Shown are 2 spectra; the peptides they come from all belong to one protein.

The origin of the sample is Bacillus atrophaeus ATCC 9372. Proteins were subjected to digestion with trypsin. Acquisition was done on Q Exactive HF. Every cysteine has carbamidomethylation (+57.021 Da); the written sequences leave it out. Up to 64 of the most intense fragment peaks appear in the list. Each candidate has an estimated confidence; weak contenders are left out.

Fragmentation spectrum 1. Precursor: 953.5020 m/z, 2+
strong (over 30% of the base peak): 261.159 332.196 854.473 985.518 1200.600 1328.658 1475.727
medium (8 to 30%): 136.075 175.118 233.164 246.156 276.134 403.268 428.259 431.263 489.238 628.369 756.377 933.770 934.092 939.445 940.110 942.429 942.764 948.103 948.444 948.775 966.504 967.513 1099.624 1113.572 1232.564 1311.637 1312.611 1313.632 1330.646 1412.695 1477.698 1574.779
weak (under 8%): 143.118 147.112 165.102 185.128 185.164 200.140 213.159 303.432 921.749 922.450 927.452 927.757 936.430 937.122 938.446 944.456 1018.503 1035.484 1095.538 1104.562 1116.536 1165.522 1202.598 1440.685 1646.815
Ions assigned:
- y1, 175.118
- y4, 428.259
- y6, 628.369
- y8, 854.473
- y9, 985.518
- y10, 1113.572
- y11, 1200.600
- y12, 1328.658
- y13, 1475.727
- y14, 1574.779
- b2, 261.159
- b3, 332.196
- b4, 431.263
- y12-17, 1311.637
- b9-17, 1035.484
- a2, 233.164
- a4, 403.268
- LA internal, 185.128
- FQ internal, 276.134
Assignment: FLAVFQSQMPETVGPVR
Probability: 0.99
Could also be: nothing close

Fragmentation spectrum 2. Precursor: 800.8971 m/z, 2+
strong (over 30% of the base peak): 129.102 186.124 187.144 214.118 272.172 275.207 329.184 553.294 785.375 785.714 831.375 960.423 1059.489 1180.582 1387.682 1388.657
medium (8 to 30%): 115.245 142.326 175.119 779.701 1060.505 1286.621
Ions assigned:
- y2, 275.207
- y4, 553.294
- y6, 831.375
- y7, 960.423
- y8, 1059.489
- y10, 1286.621
- y11, 1387.682
- b2, 214.118
- y1-18, 129.102
- a2, 186.124
Assignment: NVTNLVEYDYDKK
Probability: 0.99
Could also be: nothing close

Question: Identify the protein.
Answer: Lipoprotein (BATR1942_00815, A0ABM5LTM9).

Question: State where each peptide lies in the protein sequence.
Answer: FLAVFQSQMPETVGPVR (86-102), NVTNLVEYDYDKK (211-223).

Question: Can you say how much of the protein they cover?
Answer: 30 of 331 residues (9%).